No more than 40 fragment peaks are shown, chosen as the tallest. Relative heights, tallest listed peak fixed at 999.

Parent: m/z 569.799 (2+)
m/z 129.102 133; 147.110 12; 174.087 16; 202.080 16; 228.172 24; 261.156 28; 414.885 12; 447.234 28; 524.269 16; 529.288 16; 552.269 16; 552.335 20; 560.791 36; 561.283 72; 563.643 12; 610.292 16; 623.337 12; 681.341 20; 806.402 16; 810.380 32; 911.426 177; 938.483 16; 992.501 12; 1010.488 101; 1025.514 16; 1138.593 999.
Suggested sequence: KVTEAYWGGK
Reliability: very high, 99%
Modifications: none
Formula: C53H79N13O15
Calculated mass: 1137.5819 Da
Intensity explained: 91%
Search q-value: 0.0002
Interpreted peaks: 129.102 is y1-H2O | 147.110 is y1 | 228.172 is b2 | 261.156 is y3 | 447.234 is y4 | 529.288 is b5 | 560.791 is precursor-H2O^2 | 561.283 is precursor-NH3^2 | 610.292 is y5 | 681.341 is y6 | 810.380 is y7 | 911.426 is y8 | 992.501 is b9 | 1010.488 is y9 | 1138.593 is precursor

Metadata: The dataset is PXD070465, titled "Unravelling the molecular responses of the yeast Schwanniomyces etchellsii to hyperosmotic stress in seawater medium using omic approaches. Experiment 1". Recorded for this sample: organism: Schwanniomyces etchellsii; strain: CECT 11406; material: yeast cells. The digesting enzyme was trypsin. Data acquired on TripleTOF 6600+.